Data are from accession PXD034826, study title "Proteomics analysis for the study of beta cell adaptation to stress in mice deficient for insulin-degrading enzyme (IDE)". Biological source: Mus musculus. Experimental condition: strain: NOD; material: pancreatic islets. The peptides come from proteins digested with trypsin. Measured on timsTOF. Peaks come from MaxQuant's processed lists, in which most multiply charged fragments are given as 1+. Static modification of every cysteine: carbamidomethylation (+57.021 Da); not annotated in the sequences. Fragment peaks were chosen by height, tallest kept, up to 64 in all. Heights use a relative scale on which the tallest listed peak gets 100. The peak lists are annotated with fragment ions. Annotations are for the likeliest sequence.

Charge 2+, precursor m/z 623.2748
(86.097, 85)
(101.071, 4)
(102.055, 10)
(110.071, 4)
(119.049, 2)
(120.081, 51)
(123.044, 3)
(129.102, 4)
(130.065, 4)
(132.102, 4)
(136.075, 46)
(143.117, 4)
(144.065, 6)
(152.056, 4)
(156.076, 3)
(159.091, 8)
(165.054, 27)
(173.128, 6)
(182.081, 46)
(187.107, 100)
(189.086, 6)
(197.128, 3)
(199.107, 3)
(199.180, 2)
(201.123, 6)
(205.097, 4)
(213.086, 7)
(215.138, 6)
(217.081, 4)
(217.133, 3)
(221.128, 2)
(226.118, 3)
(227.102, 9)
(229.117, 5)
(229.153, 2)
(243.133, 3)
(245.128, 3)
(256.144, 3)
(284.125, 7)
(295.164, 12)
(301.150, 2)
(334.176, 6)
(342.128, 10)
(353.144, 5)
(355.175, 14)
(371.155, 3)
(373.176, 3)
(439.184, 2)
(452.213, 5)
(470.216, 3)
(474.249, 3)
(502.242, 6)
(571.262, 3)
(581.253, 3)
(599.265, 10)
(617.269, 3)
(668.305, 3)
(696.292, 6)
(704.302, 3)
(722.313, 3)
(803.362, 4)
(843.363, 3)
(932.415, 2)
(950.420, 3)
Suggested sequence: not identified
Precursor neutral mass: 1244.535 Da